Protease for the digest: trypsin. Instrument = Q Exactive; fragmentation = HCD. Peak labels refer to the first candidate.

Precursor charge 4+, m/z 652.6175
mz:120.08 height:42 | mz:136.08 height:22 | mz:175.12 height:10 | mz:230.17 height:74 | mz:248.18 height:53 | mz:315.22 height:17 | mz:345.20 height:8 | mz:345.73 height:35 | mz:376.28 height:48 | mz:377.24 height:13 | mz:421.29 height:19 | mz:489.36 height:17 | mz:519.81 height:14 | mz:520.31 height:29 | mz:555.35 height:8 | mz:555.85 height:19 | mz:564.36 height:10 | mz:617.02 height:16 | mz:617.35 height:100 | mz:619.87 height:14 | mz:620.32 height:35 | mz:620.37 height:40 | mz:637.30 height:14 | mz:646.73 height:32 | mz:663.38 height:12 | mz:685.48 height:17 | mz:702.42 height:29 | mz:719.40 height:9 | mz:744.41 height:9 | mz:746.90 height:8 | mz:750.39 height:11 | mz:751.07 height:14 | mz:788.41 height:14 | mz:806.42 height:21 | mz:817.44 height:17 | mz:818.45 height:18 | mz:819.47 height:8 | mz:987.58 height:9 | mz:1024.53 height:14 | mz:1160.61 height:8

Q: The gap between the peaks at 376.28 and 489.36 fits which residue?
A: Here the gap is 113.08, a match for leucine or isoleucine (L/I) with its residue mass of 113.08.

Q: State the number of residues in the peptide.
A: A total of 18 residues.

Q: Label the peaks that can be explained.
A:
230.17	intact tag
376.28	y1
120.08	imm. F
620.32	b3
702.42	y10-NH3²⁺
136.08	imm. Y
806.42	b5
421.29	y5²⁺
685.48	y4
489.36	y2
1024.53	b7
788.41	b5-H2O
377.24	b1
663.38	y15³⁺
744.41	y17³⁺
719.40	b4
819.47	y12-NH3²⁺

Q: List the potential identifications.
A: (tmt)-FQDVSFAYPNRPDRPVLK(tmt) (prob. 0.99)

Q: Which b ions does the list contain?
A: b1, b3, b4, b5 and b7.